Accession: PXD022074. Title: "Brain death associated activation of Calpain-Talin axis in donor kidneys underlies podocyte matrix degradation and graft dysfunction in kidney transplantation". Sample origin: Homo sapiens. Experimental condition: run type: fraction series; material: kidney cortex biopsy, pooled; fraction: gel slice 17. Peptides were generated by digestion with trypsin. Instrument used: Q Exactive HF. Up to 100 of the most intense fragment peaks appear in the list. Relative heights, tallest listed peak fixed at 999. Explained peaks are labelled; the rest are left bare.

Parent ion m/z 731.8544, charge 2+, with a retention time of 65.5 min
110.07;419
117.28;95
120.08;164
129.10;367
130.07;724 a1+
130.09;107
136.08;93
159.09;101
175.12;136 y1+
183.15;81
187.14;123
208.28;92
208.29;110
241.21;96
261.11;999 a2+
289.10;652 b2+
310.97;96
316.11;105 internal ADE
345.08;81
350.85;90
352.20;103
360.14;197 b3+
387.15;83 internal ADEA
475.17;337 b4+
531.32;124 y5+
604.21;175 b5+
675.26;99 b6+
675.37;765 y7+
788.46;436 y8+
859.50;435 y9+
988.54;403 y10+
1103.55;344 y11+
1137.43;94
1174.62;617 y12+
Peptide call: [+26.0157]-MMADEALGSGLVSR - 0.80
Precursor neutral mass: 1461.694 Da